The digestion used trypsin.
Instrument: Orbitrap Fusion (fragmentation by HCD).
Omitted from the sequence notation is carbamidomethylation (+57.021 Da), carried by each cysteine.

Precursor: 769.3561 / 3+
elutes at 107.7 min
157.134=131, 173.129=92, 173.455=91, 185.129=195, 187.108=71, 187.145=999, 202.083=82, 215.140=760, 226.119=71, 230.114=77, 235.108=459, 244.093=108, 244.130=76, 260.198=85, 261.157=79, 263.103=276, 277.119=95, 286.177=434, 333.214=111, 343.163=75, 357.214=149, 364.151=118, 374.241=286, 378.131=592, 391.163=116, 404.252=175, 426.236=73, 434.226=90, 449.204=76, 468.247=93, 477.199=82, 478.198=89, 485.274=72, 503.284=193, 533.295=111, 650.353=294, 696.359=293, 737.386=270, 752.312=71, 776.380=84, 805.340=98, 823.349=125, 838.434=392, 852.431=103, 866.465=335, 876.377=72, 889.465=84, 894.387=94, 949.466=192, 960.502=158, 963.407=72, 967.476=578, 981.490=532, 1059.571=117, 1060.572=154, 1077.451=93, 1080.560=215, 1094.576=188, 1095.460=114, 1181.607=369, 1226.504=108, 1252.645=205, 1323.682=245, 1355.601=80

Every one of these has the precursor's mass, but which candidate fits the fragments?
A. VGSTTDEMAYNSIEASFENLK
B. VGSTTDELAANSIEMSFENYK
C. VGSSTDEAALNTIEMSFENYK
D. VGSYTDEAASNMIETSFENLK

Option: D; peptide: VGSYTDEAASNMIETSFENLK.

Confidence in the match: almost certain, 99%
Peaks accounted for: y8+ 967.476, y7+ 838.434, y5+ 650.353, y3+ 374.241, y6+ 737.386, y9+ 1080.560, y4+ 503.284, y8-H2O+ 949.466, y3-NH3+ 357.214, b8+ 823.349, internal-SFE 364.151, internal-FEN 391.163, b11+ 1095.460, b12+ 1226.504, b8-H2O+ 805.340, b9+ 894.387, b11-H2O+ 1077.451, internal-SFEN 478.198, y2+ 260.198, internal-AAS 230.114, b3+ 244.130, b9-H2O+ 876.377, b10-H2O+ 963.407, y4-H2O+ 485.274, b3-H2O+ 226.119, b7+ 752.312